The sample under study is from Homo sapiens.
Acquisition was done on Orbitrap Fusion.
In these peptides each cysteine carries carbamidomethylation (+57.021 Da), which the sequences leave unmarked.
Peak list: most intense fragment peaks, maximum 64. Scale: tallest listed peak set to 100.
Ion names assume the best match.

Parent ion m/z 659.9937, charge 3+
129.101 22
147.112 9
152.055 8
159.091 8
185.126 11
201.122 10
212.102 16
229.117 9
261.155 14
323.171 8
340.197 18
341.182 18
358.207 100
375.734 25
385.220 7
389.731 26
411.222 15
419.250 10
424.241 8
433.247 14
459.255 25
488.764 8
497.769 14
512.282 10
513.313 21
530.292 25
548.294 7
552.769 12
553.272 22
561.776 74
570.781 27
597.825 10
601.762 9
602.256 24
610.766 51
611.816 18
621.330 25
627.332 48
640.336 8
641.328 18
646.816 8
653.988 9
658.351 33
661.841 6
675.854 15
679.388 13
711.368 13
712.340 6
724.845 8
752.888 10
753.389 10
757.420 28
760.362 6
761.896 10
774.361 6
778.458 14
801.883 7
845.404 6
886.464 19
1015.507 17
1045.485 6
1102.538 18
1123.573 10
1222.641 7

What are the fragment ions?
y1 147.11
y2 261.16
y3 358.21
y4 459.26
y5 530.29
y6 658.35
y7 757.42
y8 886.46
y9 1015.51
y10 1102.54
b2 229.12
b3 385.22
b4 513.31
b12(2+) 724.85
b13(2+) 760.36
y1-H2O 129.10
y3-NH3 341.18
y5-H2O 512.28
y6-H2O 640.34
y6-NH3 641.33
b6-H3PO4 679.39
b6-H3PO4(2+) 340.20
b7-H3PO4 778.46
b7-H3PO4(2+) 389.73
b8-H3PO4(2+) 433.25
b9-H3PO4(2+) 497.77
b10-H3PO4 1123.57
b11-H3PO4 1222.64
b11-H3PO4(2+) 611.82
b12-H3PO4(2+) 675.85
b13-H3PO4(2+) 711.37
b14-H3PO4(2+) 761.90
b14-H2O(2+) 801.88
a2 201.12
parent-H3PO4(3+) 627.33
parent-H2O(3+) 653.99
internal PN 212.10

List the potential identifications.
VERKPS[Phospho]VSEEVQATPNK
Confidence: 98%

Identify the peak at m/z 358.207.
The peak at m/z 358.207 comes from y3, that is, the last 3 residues (PNK), charge 1+.